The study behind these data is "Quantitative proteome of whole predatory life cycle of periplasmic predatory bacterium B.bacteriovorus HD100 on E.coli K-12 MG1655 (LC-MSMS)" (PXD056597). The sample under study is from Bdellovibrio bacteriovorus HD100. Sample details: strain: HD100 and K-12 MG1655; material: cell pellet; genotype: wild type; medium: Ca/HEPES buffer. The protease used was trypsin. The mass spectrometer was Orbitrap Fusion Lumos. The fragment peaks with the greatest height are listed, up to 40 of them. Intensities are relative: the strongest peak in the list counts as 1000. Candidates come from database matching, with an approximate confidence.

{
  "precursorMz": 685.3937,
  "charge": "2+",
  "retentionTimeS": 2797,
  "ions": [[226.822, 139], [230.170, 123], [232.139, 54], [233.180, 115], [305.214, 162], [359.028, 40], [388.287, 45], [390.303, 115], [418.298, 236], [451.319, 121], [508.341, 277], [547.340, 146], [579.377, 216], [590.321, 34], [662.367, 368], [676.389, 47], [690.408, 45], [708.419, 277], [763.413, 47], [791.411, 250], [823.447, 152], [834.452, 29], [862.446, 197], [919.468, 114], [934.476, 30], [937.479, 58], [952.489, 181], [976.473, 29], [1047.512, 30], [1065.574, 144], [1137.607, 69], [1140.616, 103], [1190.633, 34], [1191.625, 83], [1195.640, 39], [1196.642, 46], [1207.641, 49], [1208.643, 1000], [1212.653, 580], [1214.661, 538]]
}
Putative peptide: [+304.2071]-LEDEAGK[+304.2071] 0.99
PTMs: a TMTpro tag on the N-terminus and a TMTpro tag on K7
Formula: C47[13C]14H102N10[15N]4O20
Calculated monoisotopic mass: 1368.7746 Da
Mass error: -1.3 ppm
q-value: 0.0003
From protein: Putative polyketide cyclase (Bd1923, Q6MLT2)
Taxon: Bdellovibrio bacteriovorus
Assigned peaks: whole tag = 305.214, a(1)+ = 390.303, b(1)+ = 418.298, y(1)+ = 451.319, y(2)+ = 508.341, b(2)+ = 547.340, y(3)+ = 579.377, b(3)+ = 662.367, precursor-H2O++ = 676.389, y(4)-H2O+ = 690.408, y(4)+ = 708.419, a(4)+ = 763.413, b(4)+ = 791.411, y(5)+ = 823.447, a(5)+ = 834.452, b(5)+ = 862.446, b(6)+ = 919.468, y(6)-H2O+ = 934.476, y(6)+ = 952.489